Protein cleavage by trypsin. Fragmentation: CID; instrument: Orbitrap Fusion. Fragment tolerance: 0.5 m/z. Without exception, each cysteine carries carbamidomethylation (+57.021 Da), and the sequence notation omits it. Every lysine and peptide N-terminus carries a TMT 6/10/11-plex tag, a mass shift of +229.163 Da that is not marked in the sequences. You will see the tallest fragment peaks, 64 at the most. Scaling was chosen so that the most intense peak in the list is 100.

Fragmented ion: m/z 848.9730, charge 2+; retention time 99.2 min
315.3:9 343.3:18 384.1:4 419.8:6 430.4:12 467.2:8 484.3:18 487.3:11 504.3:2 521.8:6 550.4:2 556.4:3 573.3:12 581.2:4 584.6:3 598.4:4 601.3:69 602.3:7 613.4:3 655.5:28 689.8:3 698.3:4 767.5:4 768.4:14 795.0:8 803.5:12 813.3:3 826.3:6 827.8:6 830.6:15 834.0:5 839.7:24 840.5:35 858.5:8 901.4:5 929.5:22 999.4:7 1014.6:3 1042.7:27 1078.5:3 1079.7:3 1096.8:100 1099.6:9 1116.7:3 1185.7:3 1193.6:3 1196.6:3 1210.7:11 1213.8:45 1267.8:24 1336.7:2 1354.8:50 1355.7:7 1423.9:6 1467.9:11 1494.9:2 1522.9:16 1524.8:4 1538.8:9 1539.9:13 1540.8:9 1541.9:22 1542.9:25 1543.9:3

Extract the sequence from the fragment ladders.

Since the precursor at m/z 848.9730 has charge 2+, its neutral mass is 1695.931 Da.

y series (read from the C-terminus; start 19.018, water plus a proton):
y ion 484.3: +465.3 = a stretch that the mass alone does not identify
y ion 598.4: +114.1 = N
y ion 655.5: +57.1 = G
y ion 768.4: +112.9 = L/I
y ion 839.7: +71.3 = A
y ion 1096.8: +257.1 = possibly A + W, or C(+57.02) + P, or E + Q, or R + T
y ion 1210.7: +113.9 = N
y ion 1267.8: +57.1 = G
y ion 1354.8: +87.0 = S
MH+ minus the last y ion: 342.1 = L/I with the terminal +229.16

Starting from a proton (1.007), the b series reads from the N-terminus:
b1 343.3: +342.3 = L/I with the terminal +229.16
b2 430.4: +87.1 = S
b3 487.3: +56.9 = G
b4 601.3: +114.0 = N
b5 698.3: +97.0 = P
b6 858.5: +160.2 = C(+57.02)
b7 929.5: +71.0 = A
b8 1042.7: +113.2 = L/I
b9 1099.6: +56.9 = G
b10 1213.8: +114.2 = N
b12 1423.9: +210.1 = possibly L/I + P
b13 1522.9: +99.0 = V
The whole peptide (MH+ - H2O) lies 156.0 above the last b ion, matching R

Combined: LSGNPCALGN[210.1]VR. These steps give only the mass of each gap. L stands for leucine or isoleucine, which have the same mass.

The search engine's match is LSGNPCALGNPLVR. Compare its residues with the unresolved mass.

PL accounts for the 210.1 gap (calc. 210.137).
Calculated mass 1695.929 Da; observed 1695.931 Da.

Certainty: 0.99
Explained peaks:
315.3,a1
343.3,b1
430.4,b2
467.2,y4-NH3
484.3,y4
487.3,b3
573.3,a4
598.4,y5
601.3,b4
602.3,b4+i
655.5,y6
698.3,b5
768.4,y7
830.6,a6
839.7,y8
858.5,b6
929.5,b7
1014.6,a8
1042.7,b8
1096.8,y10
1099.6,b9
1185.7,a10
1193.6,y11-NH3
1196.6,b10-NH3
1210.7,y11
1213.8,b10
1267.8,y12
1336.7,y13-H2O
1354.8,y13
1355.7,y13+i
1423.9,b12
1494.9,a13
1522.9,b13